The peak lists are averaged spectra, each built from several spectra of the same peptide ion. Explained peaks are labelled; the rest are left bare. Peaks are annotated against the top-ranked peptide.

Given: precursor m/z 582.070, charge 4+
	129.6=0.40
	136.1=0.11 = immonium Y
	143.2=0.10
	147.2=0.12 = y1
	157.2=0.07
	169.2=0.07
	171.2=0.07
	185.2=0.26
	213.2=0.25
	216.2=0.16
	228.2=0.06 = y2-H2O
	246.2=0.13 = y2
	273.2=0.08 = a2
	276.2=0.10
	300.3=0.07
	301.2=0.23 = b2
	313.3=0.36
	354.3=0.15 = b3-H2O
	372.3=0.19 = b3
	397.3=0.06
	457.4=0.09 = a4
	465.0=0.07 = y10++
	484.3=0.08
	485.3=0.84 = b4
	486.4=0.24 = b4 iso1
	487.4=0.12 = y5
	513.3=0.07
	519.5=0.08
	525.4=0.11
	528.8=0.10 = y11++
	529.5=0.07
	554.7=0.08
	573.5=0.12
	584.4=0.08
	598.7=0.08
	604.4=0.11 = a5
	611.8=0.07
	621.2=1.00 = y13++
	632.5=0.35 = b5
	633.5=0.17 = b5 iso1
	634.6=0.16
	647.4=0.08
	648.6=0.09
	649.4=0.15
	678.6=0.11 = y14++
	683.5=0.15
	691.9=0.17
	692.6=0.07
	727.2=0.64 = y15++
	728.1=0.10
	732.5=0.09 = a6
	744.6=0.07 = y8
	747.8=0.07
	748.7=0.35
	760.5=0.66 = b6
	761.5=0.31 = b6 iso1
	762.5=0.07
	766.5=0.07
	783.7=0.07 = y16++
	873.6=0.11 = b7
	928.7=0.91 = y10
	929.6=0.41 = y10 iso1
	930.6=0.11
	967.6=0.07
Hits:
- HYAIFQIPDPSKPSGTVAAVVK | secure
Modified residues: none
Elemental formula: C108H169N27O30
Share of listed intensity explained: 63%
Bonds covered: 14 of 21
Stretches of unproven order: H1-Y2, P10-S11, P13-S14, G15-V17, A18-V20

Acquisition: The material is from Zea mays. Fragmentation: HCD. Fragment m/z values are accurate only to about 0.5.